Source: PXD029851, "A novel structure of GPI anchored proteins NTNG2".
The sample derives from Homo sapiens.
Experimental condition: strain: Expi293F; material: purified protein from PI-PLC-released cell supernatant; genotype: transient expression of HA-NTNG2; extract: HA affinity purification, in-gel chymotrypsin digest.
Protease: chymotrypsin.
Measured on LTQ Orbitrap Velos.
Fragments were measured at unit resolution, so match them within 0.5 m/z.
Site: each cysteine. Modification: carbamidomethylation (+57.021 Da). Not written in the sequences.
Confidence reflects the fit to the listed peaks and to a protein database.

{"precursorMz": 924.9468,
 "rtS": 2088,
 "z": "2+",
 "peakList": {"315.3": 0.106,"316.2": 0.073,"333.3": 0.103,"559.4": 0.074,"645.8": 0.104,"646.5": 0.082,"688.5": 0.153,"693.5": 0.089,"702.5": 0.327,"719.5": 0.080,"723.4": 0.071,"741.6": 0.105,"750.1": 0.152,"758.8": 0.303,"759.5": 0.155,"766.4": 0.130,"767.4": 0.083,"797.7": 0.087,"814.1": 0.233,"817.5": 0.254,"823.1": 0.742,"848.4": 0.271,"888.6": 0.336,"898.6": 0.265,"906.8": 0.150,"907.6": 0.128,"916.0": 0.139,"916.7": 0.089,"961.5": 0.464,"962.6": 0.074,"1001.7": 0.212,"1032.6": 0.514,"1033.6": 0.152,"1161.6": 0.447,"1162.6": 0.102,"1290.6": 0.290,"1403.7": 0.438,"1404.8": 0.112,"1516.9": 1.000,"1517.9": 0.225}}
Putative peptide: ASESKDTELAEELLQW - 0.99
PTMs: none
Theoretical neutral mass: 1847.8789 Da
Error: +0.1 ppm
Intensity explained: 75%
Backbone bonds with an ion: 9 of 15
Protein match: Clathrin heavy chain 1 (CLTC, Q00610)
Protein positions: 1541-1556
Species: Homo sapiens
Neutral mass: 1847.879 Da
Residues whose order the peaks leave open: A1-T7
Interpreted peaks: 1516.9 b(14)+, 823.1 b(15)++, 1032.6 b(10)+, 961.5 b(9)+, 1161.6 b(11)+, 1403.7 b(13)+, 888.6 y(7)+, 702.5 b(13)++ or b(7)-NH3+, 1290.6 b(12)+, 848.4 b(8)+, 817.5 y(6)+, 1517.9 b(14)+ isotope, 1001.7 y(8)+, 688.5 y(5)+, 1033.6 b(10)+ isotope, 916.0 precursor-H2O++, 1404.8 b(13)+ isotope, 315.3 y(2)-H2O+, 645.8 b(12)++, 333.3 y(2)+, 1162.6 b(11)+ isotope, 719.5 b(7)+, 559.4 y(4)+, 962.6 b(9)+ isotope